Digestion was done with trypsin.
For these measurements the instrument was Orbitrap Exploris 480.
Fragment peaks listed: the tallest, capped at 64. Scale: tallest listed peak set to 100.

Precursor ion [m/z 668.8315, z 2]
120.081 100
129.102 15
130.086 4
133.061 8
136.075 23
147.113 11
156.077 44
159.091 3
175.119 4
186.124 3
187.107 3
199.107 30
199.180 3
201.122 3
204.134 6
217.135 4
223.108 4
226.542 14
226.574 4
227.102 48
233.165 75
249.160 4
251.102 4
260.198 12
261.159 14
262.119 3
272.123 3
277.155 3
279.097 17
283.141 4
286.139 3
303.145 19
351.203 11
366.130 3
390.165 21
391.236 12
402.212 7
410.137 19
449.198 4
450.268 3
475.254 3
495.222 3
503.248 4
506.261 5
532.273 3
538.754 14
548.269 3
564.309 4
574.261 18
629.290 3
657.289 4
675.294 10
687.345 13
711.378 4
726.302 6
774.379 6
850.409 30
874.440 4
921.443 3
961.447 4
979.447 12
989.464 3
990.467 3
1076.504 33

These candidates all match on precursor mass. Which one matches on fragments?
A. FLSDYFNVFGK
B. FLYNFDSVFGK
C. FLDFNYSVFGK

Pick A, FLSDYFNVFGK. b and y ions matched to peaks: 11 for A, 7 for B and 7 for C.

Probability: 99%
Peak labels: immonium F 120.08; y1-H2O 129.10; y1-NH3 130.09; immonium Y 136.08; y1 147.11; y2-H2O 186.12; y2-NH3 187.11; LS internal 201.12; y2 204.13; a2 233.17; DY-CO internal 251.10; b2 261.16; FN internal 262.12; DY internal 279.10; y3 351.20; SDY internal 366.13; y4 450.27; y9++ 538.75; y5 564.31; y6 711.38; y7 874.44; y8 989.46; y8 M+1 990.47; y9 1076.50